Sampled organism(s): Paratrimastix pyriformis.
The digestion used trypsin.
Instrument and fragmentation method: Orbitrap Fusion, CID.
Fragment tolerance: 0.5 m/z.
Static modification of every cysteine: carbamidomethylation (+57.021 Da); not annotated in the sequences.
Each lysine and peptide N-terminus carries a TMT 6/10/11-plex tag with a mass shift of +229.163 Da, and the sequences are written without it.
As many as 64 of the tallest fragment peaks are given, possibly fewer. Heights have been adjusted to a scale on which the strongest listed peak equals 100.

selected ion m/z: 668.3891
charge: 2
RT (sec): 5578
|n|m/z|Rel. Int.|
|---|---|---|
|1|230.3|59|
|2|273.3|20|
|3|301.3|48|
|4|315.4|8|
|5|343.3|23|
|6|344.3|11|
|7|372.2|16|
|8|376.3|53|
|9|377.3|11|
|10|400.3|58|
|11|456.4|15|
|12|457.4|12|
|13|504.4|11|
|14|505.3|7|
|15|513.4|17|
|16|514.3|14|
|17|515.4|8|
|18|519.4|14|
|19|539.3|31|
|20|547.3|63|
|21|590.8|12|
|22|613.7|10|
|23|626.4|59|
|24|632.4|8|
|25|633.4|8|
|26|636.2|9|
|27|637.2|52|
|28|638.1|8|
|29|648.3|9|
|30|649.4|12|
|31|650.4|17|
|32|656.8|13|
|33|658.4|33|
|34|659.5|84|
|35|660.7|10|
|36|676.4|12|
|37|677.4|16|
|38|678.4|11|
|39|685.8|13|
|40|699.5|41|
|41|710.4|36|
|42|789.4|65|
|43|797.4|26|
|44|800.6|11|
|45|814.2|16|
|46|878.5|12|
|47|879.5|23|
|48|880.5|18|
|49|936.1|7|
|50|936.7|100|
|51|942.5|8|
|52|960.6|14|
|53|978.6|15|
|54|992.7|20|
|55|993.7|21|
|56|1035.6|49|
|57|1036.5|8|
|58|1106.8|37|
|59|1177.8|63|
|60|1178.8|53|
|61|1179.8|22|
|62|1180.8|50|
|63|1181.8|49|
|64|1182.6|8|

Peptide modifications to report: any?
No, none.

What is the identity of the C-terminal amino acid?
The residue is lysine (K).

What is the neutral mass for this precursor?
Subtract 1.00728 from the m/z and multiply the result by 2: 1334.764 Da.

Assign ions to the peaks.
a1 273.3 | b1 301.3 | a2 372.2 | y1 376.3 | y1 isotope 377.3 | b2 400.3 | a3 519.4 | y2 539.3 | b3 547.3 | y3 626.4 | p-H2O++ 659.5 | b4 710.4 | y4 789.4 | b5 797.4 | y5 936.7 | b6-H2O 942.5 | b6 960.6 | y6 1035.6 | y6 isotope 1036.5

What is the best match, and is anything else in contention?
{"AVFYSYK": 0.99}

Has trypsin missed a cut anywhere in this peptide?
None present.

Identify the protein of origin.
Sugar-phosphate:phosphate translocator (PAPYR_178, A0ABQ8UV30), residues 28 to 34.

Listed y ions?
y1, y2, y3, y4, y5 and y6.

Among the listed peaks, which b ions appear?
b1, b2, b3, b4, b5 and b6.